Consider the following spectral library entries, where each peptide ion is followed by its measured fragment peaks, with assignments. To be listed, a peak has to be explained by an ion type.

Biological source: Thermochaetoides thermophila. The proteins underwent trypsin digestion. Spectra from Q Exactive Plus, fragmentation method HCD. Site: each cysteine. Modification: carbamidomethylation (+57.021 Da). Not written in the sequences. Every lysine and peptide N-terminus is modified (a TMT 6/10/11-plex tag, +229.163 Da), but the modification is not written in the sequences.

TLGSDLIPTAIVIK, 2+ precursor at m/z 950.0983
-----
230.170:0.349 <intact tag>
252.133:0.041 <internal PTA-H2O>
270.144:0.062 <internal PTA>
303.222:0.031 <a_1>
331.217:0.169 <b_1>
376.275:0.370 <y_1>
383.228:0.064 <internal IPTA>
416.306:0.035 <a_2>
444.300:0.126 <b_2>
482.297:0.055 <internal PTAIV>
489.358:0.250 <y_2>
501.322:0.061 <b_3>
588.355:0.048 <b_4>
588.427:0.198 <y_3>
595.380:0.032 <internal PTAIVI>
701.510:0.085 <y_4>
703.381:0.651 <b_5>
772.546:0.051 <y_5>
788.470:0.027 <a_6>
816.464:0.681 <b_6>
873.594:0.031 <y_6>
901.553:0.116 <a_7>
911.540:0.033 <b_7-H2O>
929.548:0.982 <b_7>
941.099:0.087 <precursor-H2O++>
941.596:0.117 <precursor-H2O++ 13C>
970.648:1.000 <y_7>
1083.730:0.089 <y_8>
1127.648:0.044 <b_9>
1180.669:0.025 <b_10-H2O>
1196.817:0.114 <y_9>
1198.684:0.087 <b_10>
1311.760:0.082 <b_11>
1398.872:0.034 <y_11>
1410.836:0.064 <b_12>
1455.898:0.068 <y_12>
1523.909:0.048 <b_13>
1568.978:0.032 <y_13>
-----
Conf.: 99%

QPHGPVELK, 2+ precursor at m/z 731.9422
-----
110.071:0.028 <Imm-H>
207.123:0.027 <internal PH-CO>
230.170:0.447 <intact tag>
235.118:0.164 <internal PH>
292.139:0.033 <internal PHG>
330.233:0.304 <a_1>
358.228:1.000 <b_1>
376.274:0.204 <y_1>
455.281:0.053 <b_2>
488.260:0.029 <internal PHGPV>
489.359:0.197 <y_2>
504.804:0.130 <y_7++>
544.326:0.103 <y_8-H2O++>
553.331:0.307 <y_8++>
564.344:0.068 <a_3>
592.339:0.202 <b_3>
617.302:0.046 <internal PHGPVE>
618.401:0.115 <y_3>
649.360:0.152 <b_4>
722.935:0.042 <precursor-H2O++>
723.430:0.178 <precursor-NH3++>
814.522:0.354 <y_5>
817.486:0.030 <a_6>
845.487:0.032 <b_6>
871.543:0.792 <y_6>
974.524:0.090 <b_7>
1008.600:0.196 <y_7>
1105.654:0.982 <y_8>
-----
Conf.: 99%

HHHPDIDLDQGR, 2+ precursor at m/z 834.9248
-----
110.070:0.043 <Imm-H>
175.118:0.055 <y_1>
230.170:0.285 <intact tag>
247.129:0.043 <internal HH-CO>
275.124:0.089 <internal HH>
339.233:0.100 <a_1>
343.172:0.035 <y_3-NH3>
360.198:0.606 <y_3>
367.228:0.445 <b_1>
441.196:0.026 <internal PDID>
475.223:0.035 <y_4>
476.291:0.124 <a_2>
504.286:0.489 <b_2>
541.271:0.048 <b_7++>
583.281:0.026 <y_10++>
588.308:0.414 <y_5>
613.350:0.219 <a_3>
641.346:0.487 <b_3>
651.807:0.046 <y_11++>
655.326:0.052 <b_9++>
703.333:0.049 <y_6>
816.420:0.369 <y_7>
826.410:0.116 <precursor-NH3++>
853.420:0.151 <b_5>
914.416:0.049 <y_8-NH3>
931.443:0.077 <y_8>
966.507:0.043 <b_6>
1010.485:0.037 <y_9-H2O>
1011.470:0.061 <y_9-NH3>
1028.498:1.000 <y_9>
1081.535:0.193 <b_7>
1148.528:0.026 <y_10-NH3>
1165.556:0.520 <y_10>
1284.607:0.027 <y_11-H2O>
1302.614:0.309 <y_11>
1309.649:0.242 <b_9>
-----
Conf.: 99%

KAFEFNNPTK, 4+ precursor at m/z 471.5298
-----
120.080:0.253 <Imm-F>
230.170:0.196 <intact tag>
287.691:0.245 <y_3++>
329.735:0.082 <b_2++>
376.275:0.437 <y_1>
403.269:0.262 <b_3++>
459.313:0.077 <y_2-H2O>
467.791:1.000 <b_4++>
477.322:0.542 <y_2>
532.320:0.047 <b_5-H2O++>
541.325:0.508 <b_5++>
556.365:0.171 <y_3-H2O>
574.375:0.491 <y_3>
589.341:0.053 <b_6-H2O++>
598.346:0.855 <b_6++>
646.855:0.151 <b_7-NH3++>
655.368:0.264 <b_7++>
934.577:0.050 <b_4>
-----
Conf.: 99%

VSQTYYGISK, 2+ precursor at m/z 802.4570
-----
136.075:0.067 <Imm-Y>
230.169:1.000 <intact tag>
301.243:0.301 <a_1>
329.238:0.459 <b_1>
376.274:0.332 <y_1>
416.268:0.193 <b_2>
463.306:0.422 <y_2>
516.333:0.077 <a_3>
526.318:0.044 <b_3-H2O>
544.326:0.231 <b_3>
576.390:0.121 <y_3>
617.382:0.111 <a_4>
633.412:0.431 <y_4>
645.376:0.264 <b_4>
780.443:0.182 <a_5>
790.430:0.049 <b_5-H2O>
793.452:0.188 <precursor-H2O++>
793.951:0.258 <precursor-H2O++ 13C>
796.474:0.385 <y_5>
808.439:0.297 <b_5>
943.508:0.062 <a_6>
959.538:0.314 <y_6>
971.501:0.202 <b_6>
1028.522:0.289 <b_7>
1060.586:0.212 <y_7>
1113.607:0.061 <a_8>
1141.607:0.268 <b_8>
1171.614:0.038 <y_8-NH3>
1188.638:0.139 <y_8>
1228.635:0.060 <b_9>
1275.675:0.621 <y_9>
-----
Conf.: 99%